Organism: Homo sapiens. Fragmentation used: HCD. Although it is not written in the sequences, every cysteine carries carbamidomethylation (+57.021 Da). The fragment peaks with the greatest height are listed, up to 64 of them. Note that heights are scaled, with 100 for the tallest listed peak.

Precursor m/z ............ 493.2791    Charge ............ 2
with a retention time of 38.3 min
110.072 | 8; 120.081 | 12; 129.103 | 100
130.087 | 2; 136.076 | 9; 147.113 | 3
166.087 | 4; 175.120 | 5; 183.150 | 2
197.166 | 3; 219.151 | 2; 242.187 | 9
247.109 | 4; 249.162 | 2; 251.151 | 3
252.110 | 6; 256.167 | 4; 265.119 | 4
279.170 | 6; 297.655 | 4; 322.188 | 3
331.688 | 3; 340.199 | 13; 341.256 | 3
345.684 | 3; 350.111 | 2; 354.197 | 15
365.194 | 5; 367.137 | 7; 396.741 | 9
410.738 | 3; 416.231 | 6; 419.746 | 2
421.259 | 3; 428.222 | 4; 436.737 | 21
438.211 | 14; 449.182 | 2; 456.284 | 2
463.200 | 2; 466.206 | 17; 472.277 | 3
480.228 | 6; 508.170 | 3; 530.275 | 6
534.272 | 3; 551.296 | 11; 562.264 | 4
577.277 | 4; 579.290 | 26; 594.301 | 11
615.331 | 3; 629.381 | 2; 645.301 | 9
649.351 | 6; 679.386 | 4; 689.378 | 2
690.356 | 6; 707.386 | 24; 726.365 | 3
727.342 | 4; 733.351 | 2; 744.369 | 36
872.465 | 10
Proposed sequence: IKVN(deam)NHLF
Confidence: confident
Runners-up: none found
Precursor error: +4.4 ppm | Bond coverage: 7 of 7 | Organism: Homo sapiens
Fragment matches: 110.072 -> H immonium, 120.081 -> F immonium, 166.087 -> y1, 242.187 -> b2, 279.170 -> y2, 341.256 -> b3, 345.684 -> b6-NH3(2+), 354.197 -> b6(2+), 365.194 -> internal-NHL, 367.137 -> internal-N(deam)NH, 410.738 -> b7(2+), 416.231 -> y3, 428.222 -> y7-NH3(2+), 436.737 -> y7(2+), 456.284 -> b4, 466.206 -> internal-VN(deam)NH, 530.275 -> y4, 645.301 -> y5, 679.386 -> a6, 689.378 -> b6-H2O, 690.356 -> b6-NH3, 707.386 -> b6, 727.342 -> y6-NH3, 744.369 -> y6, 872.465 -> y7